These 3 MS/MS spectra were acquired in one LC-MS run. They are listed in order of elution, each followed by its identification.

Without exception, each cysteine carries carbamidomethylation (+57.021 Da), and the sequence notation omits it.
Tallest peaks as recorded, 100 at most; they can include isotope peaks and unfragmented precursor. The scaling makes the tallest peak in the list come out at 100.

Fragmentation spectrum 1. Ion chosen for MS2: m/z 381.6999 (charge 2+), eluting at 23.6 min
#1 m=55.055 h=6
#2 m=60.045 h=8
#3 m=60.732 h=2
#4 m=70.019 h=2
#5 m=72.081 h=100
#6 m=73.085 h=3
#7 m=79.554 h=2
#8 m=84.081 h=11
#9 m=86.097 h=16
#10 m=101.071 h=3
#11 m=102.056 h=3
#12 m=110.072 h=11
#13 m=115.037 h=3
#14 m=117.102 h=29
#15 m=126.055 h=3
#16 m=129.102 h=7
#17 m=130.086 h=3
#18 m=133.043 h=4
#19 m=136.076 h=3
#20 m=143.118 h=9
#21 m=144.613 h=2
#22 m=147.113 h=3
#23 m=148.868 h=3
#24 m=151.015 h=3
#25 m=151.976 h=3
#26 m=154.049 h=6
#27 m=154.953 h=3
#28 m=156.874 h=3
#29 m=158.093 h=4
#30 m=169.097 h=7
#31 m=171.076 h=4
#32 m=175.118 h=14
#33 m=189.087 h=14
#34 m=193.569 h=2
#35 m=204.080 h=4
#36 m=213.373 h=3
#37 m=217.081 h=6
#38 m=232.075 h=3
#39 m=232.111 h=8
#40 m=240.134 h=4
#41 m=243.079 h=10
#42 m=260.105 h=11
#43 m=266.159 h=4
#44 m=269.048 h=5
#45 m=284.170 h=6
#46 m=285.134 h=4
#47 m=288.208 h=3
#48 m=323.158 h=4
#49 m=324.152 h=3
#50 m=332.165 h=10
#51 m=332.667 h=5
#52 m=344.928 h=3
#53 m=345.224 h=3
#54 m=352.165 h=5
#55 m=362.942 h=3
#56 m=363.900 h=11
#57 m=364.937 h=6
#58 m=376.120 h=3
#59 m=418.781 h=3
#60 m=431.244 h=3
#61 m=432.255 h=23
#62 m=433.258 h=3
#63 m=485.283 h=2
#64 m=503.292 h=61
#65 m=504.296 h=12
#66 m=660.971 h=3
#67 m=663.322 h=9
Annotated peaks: [(175.12, "y1 +R"), (345.22, "y3 +GL"), (432.26, "y4 +S"), (503.29, "y5 +A"), (663.32, "y6 +C"), (332.17, "y6²⁺"), (260.11, "b2 +VC"), (158.09, "y1-NH3"), (485.28, "y5-H2O"), (323.16, "y6-H2O²⁺"), (232.11, "a2"), (204.08, "internal CA-CO"), (232.08, "internal CA"), (60.05, "imm(S)"), (72.08, "imm(V)"), (86.10, "imm(L/I)"), (133.04, "imm(C(cam))"), (73.09, "imm(V) M+1"), (332.67, "y6²⁺ M+1"), (433.26, "y4 M+1"), (504.30, "y5 M+1")]
Leading candidate: VCASGLR
P(correct): 0.99
Mods: only the fixed ones; Molecular formula: C30H55N11O10S; Cleavages seen: 5 of 6; Observed mass: 761.385 Da

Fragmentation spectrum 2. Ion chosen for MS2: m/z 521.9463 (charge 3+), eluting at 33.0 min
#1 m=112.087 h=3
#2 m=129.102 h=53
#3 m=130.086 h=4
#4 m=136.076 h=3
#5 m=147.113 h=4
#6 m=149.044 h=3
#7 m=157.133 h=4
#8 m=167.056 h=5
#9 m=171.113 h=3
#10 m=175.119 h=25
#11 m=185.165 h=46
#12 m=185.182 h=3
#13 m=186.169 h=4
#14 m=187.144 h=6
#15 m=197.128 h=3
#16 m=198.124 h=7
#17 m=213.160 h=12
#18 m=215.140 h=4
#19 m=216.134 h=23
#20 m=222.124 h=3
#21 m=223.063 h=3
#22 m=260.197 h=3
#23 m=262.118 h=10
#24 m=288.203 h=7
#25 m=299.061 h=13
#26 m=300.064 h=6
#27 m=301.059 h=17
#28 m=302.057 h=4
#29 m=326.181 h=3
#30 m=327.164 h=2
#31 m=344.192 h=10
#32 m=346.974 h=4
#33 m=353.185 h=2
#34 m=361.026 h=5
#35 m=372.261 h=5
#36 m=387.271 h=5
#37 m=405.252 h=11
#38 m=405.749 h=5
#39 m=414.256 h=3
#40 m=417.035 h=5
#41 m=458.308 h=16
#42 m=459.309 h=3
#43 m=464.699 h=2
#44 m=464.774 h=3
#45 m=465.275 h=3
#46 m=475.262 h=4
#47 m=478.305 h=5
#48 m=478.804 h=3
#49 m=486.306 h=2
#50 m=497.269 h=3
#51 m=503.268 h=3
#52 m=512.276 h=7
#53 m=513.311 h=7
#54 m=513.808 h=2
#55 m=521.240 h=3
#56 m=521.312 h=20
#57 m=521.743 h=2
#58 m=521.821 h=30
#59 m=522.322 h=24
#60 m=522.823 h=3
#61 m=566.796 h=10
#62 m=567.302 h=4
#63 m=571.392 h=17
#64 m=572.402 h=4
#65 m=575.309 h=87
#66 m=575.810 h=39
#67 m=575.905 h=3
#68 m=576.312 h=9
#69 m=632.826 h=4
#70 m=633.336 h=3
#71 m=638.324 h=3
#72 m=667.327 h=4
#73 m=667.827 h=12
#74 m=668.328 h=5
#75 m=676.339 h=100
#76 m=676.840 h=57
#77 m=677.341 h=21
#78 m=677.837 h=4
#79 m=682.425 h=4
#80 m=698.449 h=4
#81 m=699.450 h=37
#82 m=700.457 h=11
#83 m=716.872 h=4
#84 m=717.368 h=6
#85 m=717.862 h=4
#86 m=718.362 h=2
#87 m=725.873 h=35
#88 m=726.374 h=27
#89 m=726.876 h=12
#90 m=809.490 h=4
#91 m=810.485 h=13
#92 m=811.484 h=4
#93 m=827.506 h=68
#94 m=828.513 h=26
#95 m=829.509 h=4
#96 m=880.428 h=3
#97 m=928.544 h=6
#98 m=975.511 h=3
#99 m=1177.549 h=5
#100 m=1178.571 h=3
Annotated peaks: [(175.12, "y1 +R"), (475.26, "y4 +GKD"), (638.32, "y5 +Y"), (880.43, "y7 +NQ"), (575.31, "y9²⁺ +LR"), (632.83, "y10²⁺ +D"), (676.34, "y11²⁺ +S"), (725.87, "y12²⁺ +V"), (213.16, "b2 +IV"), (566.80, "y9-NH3²⁺"), (667.33, "y11-H2O²⁺"), (667.83, "y11-NH3²⁺"), (716.87, "y12-H2O²⁺"), (185.17, "a2"), (112.09, "imm(R-NH3)"), (136.08, "imm(Y)"), (186.17, "a2 M+1"), (567.30, "y9-NH3²⁺ M+1"), (575.81, "y9²⁺ M+1"), (576.31, "y9²⁺ M+2"), (668.33, "y11-NH3²⁺ M+1"), (676.84, "y11²⁺ M+1"), (677.34, "y11²⁺ M+2"), (677.84, "y11²⁺ M+3"), (717.37, "y12-H2O²⁺ M+1"), (726.37, "y12²⁺ M+1"), (726.88, "y12²⁺ M+2")]
Leading candidate: IVSDLRNQYGKDR
P(correct): 0.99
Mods: none; Molecular formula: C66H110N22O22; Cleavages seen: 8 of 12; Observed mass: 1562.817 Da
Likely co-fragmented peptide: SKQQLAVLR, 2+, precursor 521.82. Ions: b2 216.13, y2 288.20, b3 344.19, y3 387.27, y4 458.31, y5 571.39, y6 699.45, y7 827.51

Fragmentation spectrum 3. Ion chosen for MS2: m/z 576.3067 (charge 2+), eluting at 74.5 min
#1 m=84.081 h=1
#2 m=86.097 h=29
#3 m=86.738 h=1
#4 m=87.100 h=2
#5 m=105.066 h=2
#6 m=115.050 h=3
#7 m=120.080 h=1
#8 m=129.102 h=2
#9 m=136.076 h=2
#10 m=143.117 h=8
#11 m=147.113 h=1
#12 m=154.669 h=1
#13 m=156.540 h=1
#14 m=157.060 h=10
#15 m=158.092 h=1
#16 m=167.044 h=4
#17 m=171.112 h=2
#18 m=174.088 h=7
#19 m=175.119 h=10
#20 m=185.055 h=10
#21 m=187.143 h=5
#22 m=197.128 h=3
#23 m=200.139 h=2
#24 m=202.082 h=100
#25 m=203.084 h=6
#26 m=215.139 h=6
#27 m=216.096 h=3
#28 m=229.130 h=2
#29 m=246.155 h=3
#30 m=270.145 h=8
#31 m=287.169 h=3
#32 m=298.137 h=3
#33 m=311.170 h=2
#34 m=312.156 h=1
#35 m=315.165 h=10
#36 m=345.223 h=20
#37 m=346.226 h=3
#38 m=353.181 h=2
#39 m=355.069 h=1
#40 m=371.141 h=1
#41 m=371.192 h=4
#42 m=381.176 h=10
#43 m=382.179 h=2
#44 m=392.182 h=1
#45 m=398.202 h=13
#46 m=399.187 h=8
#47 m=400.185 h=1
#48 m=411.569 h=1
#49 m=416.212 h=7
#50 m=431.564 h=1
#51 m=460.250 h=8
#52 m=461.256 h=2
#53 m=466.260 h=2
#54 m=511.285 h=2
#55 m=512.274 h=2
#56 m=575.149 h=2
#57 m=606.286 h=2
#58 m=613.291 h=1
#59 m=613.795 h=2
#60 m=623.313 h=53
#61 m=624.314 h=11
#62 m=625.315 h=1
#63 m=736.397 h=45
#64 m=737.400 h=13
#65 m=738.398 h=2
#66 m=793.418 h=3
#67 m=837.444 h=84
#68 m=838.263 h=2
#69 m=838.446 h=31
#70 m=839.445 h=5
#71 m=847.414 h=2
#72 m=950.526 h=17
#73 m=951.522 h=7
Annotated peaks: [(175.12, "y1 +R"), (246.16, "y2 +A"), (345.22, "y3 +V"), (460.25, "y4 +D"), (623.31, "y5 +Y"), (312.16, "y5²⁺"), (736.40, "y6 +I"), (837.44, "y7 +T"), (950.53, "y8 +I"), (202.08, "b2 +SN"), (315.17, "b3 +I"), (416.21, "b4 +T"), (158.09, "y1-NH3"), (229.13, "y2-NH3"), (606.29, "y5-NH3"), (185.06, "b2-NH3"), (298.14, "b3-NH3"), (398.20, "b4-H2O"), (399.19, "b4-NH3"), (511.29, "b5-H2O"), (512.27, "b5-NH3"), (174.09, "a2"), (287.17, "a3"), (143.12, "internal VA-CO"), (171.11, "internal VA"), (187.14, "internal IT-CO"), (197.13, "internal IT-H2O"), (215.14, "internal IT"), (392.18, "internal IYD"), (86.10, "imm(L/I)"), (136.08, "imm(Y)"), (87.10, "imm(L/I) M+1"), (203.08, "b2 M+1"), (346.23, "y3 M+1"), (461.26, "y4 M+1"), (624.31, "y5 M+1"), (625.32, "y5 M+2"), (737.40, "y6 M+1"), (738.40, "y6 M+2"), (838.45, "y7 M+1"), (839.45, "y7 M+2"), (951.52, "y8 M+1")]
Leading candidate: SNITIYDVAR
P(correct): 0.99
Mods: none; Molecular formula: C50H82N14O17; Cleavages seen: 8 of 9; Observed mass: 1150.599 Da

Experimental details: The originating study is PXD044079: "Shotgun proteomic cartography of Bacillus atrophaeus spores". Sample species: Bacillus atrophaeus ATCC 9372. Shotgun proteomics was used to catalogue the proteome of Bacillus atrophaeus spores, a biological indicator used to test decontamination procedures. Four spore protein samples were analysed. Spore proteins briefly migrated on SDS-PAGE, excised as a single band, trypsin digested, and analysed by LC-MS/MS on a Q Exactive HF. Sample conditions: strain: ATCC 9372; material: spores; extract: SDS-PAGE single band, trypsin digest. The sample was digested using trypsin. Instrument used: Q Exactive HF.